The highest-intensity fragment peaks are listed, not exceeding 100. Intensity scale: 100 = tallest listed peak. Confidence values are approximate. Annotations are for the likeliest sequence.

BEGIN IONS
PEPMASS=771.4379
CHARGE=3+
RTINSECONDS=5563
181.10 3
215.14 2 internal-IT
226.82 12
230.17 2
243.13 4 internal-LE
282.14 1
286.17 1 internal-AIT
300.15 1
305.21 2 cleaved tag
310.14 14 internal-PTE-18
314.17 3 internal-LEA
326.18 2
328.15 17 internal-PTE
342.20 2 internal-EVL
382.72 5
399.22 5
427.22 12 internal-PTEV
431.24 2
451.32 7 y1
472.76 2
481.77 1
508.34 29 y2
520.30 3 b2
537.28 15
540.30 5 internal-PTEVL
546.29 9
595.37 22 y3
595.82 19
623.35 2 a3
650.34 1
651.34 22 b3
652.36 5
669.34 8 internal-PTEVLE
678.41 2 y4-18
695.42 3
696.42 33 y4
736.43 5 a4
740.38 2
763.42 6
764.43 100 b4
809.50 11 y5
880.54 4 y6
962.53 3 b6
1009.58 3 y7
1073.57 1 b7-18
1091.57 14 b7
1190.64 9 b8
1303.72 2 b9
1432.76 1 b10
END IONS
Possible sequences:
1) [+304.2071]-TNMIPTEVLEAITSGK[+304.2071]	99%
Monoisotopic mass: 2311.2954 Da
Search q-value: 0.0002
Species: Bdellovibrio bacteriovorus
Neutral mass: 2311.292 Da
Residues whose order the peaks leave open: T1-N2, P5-T6

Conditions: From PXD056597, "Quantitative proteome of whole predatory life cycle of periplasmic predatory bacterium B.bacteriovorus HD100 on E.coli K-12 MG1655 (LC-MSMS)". Taxon: Bdellovibrio bacteriovorus HD100. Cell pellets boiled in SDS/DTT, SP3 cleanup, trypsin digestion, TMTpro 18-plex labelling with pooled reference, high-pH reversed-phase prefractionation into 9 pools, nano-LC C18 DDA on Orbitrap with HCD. Recorded for this sample: strain: HD100 and K-12 MG1655; material: cell pellet; genotype: wild type; medium: Ca/HEPES buffer. Protein digestion was performed with trypsin. Tandem mass spectra were obtained on Orbitrap Fusion Lumos.